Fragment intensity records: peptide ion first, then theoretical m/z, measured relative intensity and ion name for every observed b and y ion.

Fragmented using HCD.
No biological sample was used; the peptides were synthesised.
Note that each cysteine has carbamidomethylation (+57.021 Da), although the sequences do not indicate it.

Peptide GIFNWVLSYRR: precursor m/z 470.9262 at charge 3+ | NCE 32
171.113|9[b2+] 175.119|13[y1+]
291.161|1[y4++] 347.703|5[y5++]
397.238|8[y6++] 490.277|24[y7++]
547.299|32[y8++] 581.315|4[y4+]
620.833|100[y9++] 677.375|9[y10++]
694.399|5[y5+] 793.468|3[y6+]
979.547|1[y7+]

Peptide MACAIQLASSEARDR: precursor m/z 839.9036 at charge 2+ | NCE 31
175.119|100[y1+] 363.116|33[b3+]
434.153|67[b4+] 738.865|33[y13++]
1504.688|67[b14+]

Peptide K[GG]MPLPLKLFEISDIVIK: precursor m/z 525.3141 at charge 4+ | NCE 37
147.113|40[y1+] 260.197|49[y2+]
308.190|6[b7+++] 359.265|33[y3+]
374.186|100[b2+] 471.238|31[b3+]
472.349|29[y4+] 584.322|15[b4+]
587.376|26[y5+] 652.895|22[y11++]
656.378|11[b10++] 674.408|86[y6+]
757.963|31[y13++] 787.492|21[y7+]
794.459|9[b6+] 916.535|25[y8+]
1063.603|53[y9+] 1176.688|41[y10+]
1304.782|12[y11+]

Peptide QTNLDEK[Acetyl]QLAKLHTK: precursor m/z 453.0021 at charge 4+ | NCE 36
147.113|70[y1+] 193.113|6[y3++]
230.114|97[b2+] 248.160|100[y2+]
313.703|15[y5++] 344.156|55[b3+]
349.221|24[y6++] 385.219|88[y3+]
405.763|22[y7++] 457.241|35[b4+]
469.793|14[y8++] 498.303|67[y4+]
554.846|36[y9++] 572.267|13[b5+]
619.367|21[y10++] 626.398|51[y5+]
676.880|25[y11++] 697.436|95[y6+]
810.520|58[y7+] 938.578|19[y8+]